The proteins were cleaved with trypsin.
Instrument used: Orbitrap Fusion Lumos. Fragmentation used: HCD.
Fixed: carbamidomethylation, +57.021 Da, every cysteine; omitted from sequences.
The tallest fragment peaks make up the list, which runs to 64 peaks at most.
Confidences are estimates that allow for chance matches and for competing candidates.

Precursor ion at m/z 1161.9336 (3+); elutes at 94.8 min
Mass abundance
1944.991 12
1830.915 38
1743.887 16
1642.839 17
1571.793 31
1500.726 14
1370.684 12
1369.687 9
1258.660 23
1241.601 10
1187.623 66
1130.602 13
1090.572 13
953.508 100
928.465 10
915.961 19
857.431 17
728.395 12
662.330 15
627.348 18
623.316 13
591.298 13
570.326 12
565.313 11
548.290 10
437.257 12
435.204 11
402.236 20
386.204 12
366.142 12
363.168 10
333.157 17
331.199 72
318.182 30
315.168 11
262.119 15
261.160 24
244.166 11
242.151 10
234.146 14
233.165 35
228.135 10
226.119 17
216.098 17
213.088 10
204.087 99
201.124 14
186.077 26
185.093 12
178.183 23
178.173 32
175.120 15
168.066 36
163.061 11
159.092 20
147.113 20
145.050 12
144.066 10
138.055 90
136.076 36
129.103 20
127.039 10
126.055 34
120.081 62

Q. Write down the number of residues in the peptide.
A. Residues: 35.

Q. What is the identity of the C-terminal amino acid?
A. Residue: lysine (K).

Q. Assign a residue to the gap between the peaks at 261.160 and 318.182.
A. Observed 57.022, residue mass 57.021, matched to glycine (G).

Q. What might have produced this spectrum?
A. LFGFGASIFSQASNLISTAGQQAPHPQTGPAAPSK (prob. 0.99)

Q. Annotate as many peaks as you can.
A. 120.081 = immonium F | 129.103 = y1-H2O | 147.113 = y1 | 185.093 = int(PS) | 201.124 = int(SI) | 216.098 = int(SQ) | 226.119 = int(PQ) | 228.135 = y5-H2O²⁺ | 233.165 = a2 | 234.146 = y2 | 261.160 = b2 | 262.119 = int(GFG) | 315.168 = int(SNL) | 318.182 = b3 | 331.199 = y3 | 333.157 = int(GFGA) | 363.168 = int(FSQ) | 386.204 = int(ASNL) | 402.236 = y4 | 570.326 = y6 | 627.348 = y7 | 662.330 = b7-H2O | 728.395 = y8 | 915.961 = y19²⁺ | 953.508 = y10 | 1090.572 = y11 | 1187.623 = y12 | 1258.660 = y13 | 1369.687 = y14-NH3 | 1370.684 = y14-NH3 13C | 1571.793 = y16 | 1642.839 = y17 | 1743.887 = y18 | 1830.915 = y19